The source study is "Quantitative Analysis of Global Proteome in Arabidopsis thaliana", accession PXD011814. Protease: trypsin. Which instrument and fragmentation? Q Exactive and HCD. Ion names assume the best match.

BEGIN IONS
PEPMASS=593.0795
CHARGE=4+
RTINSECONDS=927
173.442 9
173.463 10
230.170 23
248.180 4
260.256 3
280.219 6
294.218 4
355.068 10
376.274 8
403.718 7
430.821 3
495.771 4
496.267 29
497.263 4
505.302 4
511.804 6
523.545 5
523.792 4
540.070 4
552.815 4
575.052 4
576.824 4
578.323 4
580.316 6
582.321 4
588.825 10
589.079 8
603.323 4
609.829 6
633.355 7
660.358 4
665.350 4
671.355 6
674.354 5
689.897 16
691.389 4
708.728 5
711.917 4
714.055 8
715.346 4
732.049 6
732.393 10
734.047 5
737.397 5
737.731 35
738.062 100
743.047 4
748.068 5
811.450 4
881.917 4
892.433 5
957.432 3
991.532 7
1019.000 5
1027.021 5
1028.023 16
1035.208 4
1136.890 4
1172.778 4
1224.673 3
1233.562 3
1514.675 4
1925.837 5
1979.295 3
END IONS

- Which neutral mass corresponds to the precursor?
  2368.289 Da, the result of (m/z minus 1.00728) times 4.

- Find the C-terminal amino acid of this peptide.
  It is lysine (K).

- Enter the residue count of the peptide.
  A total of 11 residues.

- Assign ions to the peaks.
  - 496.27: b4++
- 230.17: cleaved tag
- 689.90: y7++
- 588.83: precursor-NH3++++
- 589.08: precursor-NH3++++ iso1
- 376.27: y1+
- 633.36: y6++
- 991.53: b4+
- 609.83: b6++
- 511.80: y4++
- 674.35: b7++
- 665.35: b10+++
- 294.22: b1++
- 552.82: b5++

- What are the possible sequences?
  [TMT6plex]-K[TMT6plex]C[Carbamidomethyl]EDINEC[Carbamidomethyl]K[TMT6plex]EK[TMT6plex], 99%

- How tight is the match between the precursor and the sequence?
  A theoretical m/z of 593.0798 puts the error at -0.5 ppm.

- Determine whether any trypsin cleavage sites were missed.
  2, on the C-terminal side of K1 and K9.

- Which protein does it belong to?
  Vacuolar-sorting receptor 3 (VSR3, O80977), residues 514 to 524; number of other genes with the same peptide: 7.

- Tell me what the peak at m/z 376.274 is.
  The peak at m/z 376.274 is y1+: the last residue (K), charge 1+.